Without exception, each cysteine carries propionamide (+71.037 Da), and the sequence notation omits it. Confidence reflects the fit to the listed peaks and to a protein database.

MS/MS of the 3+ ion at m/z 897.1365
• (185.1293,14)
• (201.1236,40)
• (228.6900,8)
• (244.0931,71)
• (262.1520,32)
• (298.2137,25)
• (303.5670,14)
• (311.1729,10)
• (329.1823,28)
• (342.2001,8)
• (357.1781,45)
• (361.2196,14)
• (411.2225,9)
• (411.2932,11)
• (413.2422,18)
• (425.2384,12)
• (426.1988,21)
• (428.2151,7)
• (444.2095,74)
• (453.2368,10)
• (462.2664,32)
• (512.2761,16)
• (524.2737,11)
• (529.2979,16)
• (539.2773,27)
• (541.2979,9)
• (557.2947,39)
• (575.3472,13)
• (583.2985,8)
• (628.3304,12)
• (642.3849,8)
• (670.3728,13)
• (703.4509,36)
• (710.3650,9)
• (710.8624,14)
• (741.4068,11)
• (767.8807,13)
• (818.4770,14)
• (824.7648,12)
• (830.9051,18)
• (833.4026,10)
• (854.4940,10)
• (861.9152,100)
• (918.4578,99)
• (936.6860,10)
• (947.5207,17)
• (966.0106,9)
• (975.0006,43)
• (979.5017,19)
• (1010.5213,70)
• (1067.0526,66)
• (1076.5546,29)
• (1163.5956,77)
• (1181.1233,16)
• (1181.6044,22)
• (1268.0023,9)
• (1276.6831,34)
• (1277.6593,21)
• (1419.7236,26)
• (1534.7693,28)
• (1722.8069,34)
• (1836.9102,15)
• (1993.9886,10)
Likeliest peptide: SLQDIIAILGMDE(+14.02)LSEEDKLTVSR
Probability: 90%
Mass error: -0.6 ppm | Intensity explained: 83% | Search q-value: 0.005 | Neutral mass: 2688.388 Da | Residues whose order the peaks leave open: S1-L2, S23-R24
Fragment ions:
262.15,y(2)
361.22,y(3)
462.27,y(4)
575.35,y(5)
703.45,y(6)
818.48,y(7)
947.52,y(8)
1076.55,y(9)
1163.60,y(10)
1276.68,y(11)
1419.72,y(12)
710.37,y(12) 2+
1534.77,y(13)
767.88,y(13) 2+
833.40,y(14) 2+
1722.81,y(15)
861.92,y(15) 2+
918.46,y(16) 2+
975.00,y(17) 2+
1010.52,y(18) 2+
1067.05,y(19) 2+
1181.12,y(21) 2+
201.12,b(2)
329.18,b(3)
444.21,b(4)
557.29,b(5)
670.37,b(6)
741.41,b(7)
854.49,b(8)
966.01,y(17)-H2O 2+
311.17,b(3)-H2O
426.20,b(4)-H2O
539.28,b(5)-H2O
529.30,a(5)
642.38,a(6)
185.13,int(IA)
244.09,int(QD)
298.21,int(IIA)
342.20,int(DII)
357.18,int(LQD)
413.24,int(DIIA)
710.86,y(12) 2+ M+1

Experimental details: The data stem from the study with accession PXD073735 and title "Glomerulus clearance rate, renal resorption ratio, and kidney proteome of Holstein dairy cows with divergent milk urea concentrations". Species sampled: Bos taurus. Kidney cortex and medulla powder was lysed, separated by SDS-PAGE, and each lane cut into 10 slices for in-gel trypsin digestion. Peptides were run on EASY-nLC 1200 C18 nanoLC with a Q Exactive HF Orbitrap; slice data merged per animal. For digestion, trypsin was used. The peptides were measured on Q Exactive HF.